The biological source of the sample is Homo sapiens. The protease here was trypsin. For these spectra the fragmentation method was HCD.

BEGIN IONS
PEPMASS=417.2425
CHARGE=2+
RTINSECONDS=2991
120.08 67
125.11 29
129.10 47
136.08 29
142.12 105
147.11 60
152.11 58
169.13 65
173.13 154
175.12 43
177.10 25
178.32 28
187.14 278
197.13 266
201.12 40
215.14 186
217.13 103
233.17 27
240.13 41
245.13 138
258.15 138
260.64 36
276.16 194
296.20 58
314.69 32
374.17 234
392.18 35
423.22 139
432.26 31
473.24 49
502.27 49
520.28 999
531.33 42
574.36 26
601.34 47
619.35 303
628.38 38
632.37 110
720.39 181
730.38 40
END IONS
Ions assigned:
120.08,imm F
129.10,y1-H2O
147.11,y1
173.13,internal-TV-CO
187.14,a2
197.13,b2-H2O
201.12,internal-TV
215.14,b2
217.13,internal-PF-CO
245.13,internal-PF
258.15,y2-H2O
260.64,y4++
276.16,y2
296.20,b3-H2O
374.17,internal-PFE
423.22,y3
473.24,internal-VPFE
502.27,y4-H2O
520.28,y4
601.34,y5-H2O
619.35,y5
720.39,y6
Proposed sequence: LTVPFEK
P(correct): 0.99
Elemental formula: C40H64N8O11 | Calculated monoisotopic mass: 832.4695 Da | Error: +1.2 ppm | Protein match: 6-phosphogluconolactonase (PGLS, O95336)